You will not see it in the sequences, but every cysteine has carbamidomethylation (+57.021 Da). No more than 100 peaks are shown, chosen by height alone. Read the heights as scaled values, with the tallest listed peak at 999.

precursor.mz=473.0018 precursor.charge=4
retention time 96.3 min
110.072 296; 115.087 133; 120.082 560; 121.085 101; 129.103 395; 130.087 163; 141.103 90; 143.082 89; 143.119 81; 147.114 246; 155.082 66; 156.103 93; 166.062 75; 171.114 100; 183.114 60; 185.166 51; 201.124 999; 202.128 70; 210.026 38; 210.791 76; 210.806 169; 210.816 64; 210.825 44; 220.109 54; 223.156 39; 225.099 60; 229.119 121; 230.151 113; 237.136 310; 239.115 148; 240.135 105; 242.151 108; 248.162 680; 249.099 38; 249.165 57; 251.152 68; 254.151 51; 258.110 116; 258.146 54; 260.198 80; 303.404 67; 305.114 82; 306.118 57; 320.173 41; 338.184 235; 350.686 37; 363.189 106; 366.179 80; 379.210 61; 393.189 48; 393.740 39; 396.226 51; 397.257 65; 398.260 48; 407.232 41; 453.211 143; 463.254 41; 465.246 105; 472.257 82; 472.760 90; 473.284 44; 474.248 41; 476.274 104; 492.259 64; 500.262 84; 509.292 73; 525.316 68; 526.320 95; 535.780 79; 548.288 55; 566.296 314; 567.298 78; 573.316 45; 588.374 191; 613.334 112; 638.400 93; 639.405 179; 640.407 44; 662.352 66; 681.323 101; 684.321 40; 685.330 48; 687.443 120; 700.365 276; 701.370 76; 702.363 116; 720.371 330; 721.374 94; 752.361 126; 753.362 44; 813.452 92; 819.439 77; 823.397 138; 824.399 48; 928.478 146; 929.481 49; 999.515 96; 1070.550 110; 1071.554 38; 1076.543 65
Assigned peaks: 147.114: y1 +K, 248.162: y2 +T, 363.189: y3 +D, 476.274: y4 +I, 613.334: y5 +H, 700.365: y6 +S, 350.686: y6++, 813.452: y7 +L, 407.232: y7++, 928.478: y8 +D, 999.515: y9 +A, 500.262: y9++, 1070.550: y10 +A, 535.780: y10++, 662.352: y13++ +PGV, 229.119: b2 +DI, 465.246: b4 +VH, 566.296: b5 +T, 720.371: b7 +PG, 819.439: b8 +V, 1076.543: b11 +AAD, 129.103: y1-H2O, 130.087: y1-NH3, 230.151: y2-H2O, 548.288: b5-H2O, 702.363: b7-H2O, 201.124: a2, 115.087: int(AA-CO), 143.082: int(AA), 143.119: int(VA-CO), 155.082: int(PG), 171.114: int(VA), 223.156: int(HI-CO), 225.099: int(SH), 237.136: int(VH), 239.115: int(HT), 242.151: int(VAA), 251.152: int(HI), 254.151: int(PGV), 258.110: int(AAD), 320.173: int(VHT-H2O), 338.184: int(VHT), 366.179: int(HID), 393.189: int(HTPG), 396.226: int(PGVAA), 453.211: int(DLSH), 110.072: imm(H), 202.128: a2 isotope, 249.165: y2 isotope, 567.298: b5 isotope, 701.370: y6 isotope, 721.374: b7 isotope, 929.481: y8 isotope, 1071.554: y10 isotope
Best candidate: DIVHTPGVAADLSHIDTK (confidence 99%)
PTMs: none | Precursor mass error: +4.8 ppm | Share of listed intensity explained: 66% | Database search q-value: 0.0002

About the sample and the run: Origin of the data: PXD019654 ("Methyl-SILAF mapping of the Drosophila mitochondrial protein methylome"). This one is from Drosophila melanogaster. The digesting enzyme was trypsin. Fragmentation by HCD.